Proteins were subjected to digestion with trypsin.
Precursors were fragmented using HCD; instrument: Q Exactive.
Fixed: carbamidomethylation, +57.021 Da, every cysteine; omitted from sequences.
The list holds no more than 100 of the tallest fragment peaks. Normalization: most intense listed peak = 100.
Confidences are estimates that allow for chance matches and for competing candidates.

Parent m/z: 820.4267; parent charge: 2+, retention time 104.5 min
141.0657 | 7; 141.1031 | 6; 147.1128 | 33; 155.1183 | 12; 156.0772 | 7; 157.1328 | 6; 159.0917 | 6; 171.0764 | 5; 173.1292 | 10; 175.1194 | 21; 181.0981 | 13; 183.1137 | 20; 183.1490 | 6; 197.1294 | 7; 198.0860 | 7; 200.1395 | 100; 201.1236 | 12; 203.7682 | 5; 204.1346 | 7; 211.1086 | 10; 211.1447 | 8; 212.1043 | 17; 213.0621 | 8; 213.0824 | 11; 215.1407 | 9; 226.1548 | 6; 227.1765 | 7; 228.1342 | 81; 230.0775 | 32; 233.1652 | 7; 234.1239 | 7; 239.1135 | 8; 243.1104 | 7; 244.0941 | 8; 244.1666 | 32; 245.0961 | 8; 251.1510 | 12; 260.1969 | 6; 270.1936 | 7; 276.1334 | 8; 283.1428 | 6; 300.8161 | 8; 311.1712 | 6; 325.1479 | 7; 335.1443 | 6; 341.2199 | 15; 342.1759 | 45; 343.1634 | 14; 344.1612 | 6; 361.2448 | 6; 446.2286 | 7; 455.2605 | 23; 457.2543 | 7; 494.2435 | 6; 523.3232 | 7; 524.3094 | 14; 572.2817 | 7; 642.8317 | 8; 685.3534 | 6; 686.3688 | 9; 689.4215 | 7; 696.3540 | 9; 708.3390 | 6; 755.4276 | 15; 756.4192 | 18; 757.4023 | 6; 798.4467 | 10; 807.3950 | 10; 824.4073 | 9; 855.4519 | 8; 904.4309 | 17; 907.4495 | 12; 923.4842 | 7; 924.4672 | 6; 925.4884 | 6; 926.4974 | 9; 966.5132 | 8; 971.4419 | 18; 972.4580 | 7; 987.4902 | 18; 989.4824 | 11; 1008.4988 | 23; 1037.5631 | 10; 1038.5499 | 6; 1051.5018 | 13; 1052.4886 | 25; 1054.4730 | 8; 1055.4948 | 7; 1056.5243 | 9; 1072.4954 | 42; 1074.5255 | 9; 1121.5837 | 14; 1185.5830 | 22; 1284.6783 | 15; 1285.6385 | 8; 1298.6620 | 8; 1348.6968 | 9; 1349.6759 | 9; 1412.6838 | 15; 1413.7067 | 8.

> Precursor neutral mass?
1638.839 Da, found by subtracting 1.00728 from the m/z and multiplying the difference by 2.

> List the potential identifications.
NINLLTM(ox)QGDYTLK
Match probability: 0.90
Lower-ranked matches: none in contention

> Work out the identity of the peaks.
y1 147.11
y2 260.20
y3 361.24
y4 524.31
y6 696.35
y7 824.41
y8 971.44
y9 1072.50
y10 1185.58
y11 1298.66
b2 228.13
b3 342.18
b4 455.26
y7-NH3 807.40
y8-CH4SO 907.45
y9-CH4SO 1008.50
y9-H2O 1054.47
y10-CH4SO 1121.58
b2-NH3 211.11
b3-NH3 325.15
a2 200.14
int INL 341.22

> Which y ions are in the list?
y1, y2, y3, y4, y6, y7, y8, y9, y10 and y11.

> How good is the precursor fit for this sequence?
Calculated m/z: 820.4216; error: +6.2 ppm.

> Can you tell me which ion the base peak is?
The identity of the m/z 200.1395 peak is a2: the first 2 residues (NI), charge 1+, minus CO.